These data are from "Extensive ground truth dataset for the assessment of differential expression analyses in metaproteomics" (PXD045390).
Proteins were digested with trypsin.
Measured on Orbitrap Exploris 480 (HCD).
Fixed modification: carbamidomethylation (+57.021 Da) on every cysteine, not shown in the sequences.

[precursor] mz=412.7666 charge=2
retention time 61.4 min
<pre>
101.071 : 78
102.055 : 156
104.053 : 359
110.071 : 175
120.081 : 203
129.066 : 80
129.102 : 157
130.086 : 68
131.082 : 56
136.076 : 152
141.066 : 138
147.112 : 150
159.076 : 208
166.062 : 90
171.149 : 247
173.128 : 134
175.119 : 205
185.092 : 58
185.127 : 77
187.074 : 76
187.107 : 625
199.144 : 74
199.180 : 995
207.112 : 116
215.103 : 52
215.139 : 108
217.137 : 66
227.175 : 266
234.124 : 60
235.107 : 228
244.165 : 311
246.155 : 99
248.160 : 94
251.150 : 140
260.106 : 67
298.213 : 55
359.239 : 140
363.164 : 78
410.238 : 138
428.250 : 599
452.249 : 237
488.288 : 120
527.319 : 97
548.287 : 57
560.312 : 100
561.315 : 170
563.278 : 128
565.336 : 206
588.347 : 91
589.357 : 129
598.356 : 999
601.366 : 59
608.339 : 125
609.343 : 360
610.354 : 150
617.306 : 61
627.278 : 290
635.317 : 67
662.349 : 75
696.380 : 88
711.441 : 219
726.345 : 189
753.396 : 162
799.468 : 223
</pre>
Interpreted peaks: 598.356: y6+, 199.180: a2+, 428.250: y4+, 244.165: y2+, 227.175: b2+, 711.441: y7+, 129.102: y1-H2O+, 147.112: y1+, 410.238: y4-H2O+, 527.319: y5+, 130.086: y1-NH3+, 298.213: b3+
Top candidate: IIAVPSPK, 99%
PTMs: none
Likely also present: AGMIGFTK (2+, m/z 412.72): 129.066: b2+, 248.160: y2+, 260.106: b3+, 452.249: y4+, 565.336: y5+, 696.380: y6+, 753.396: y7+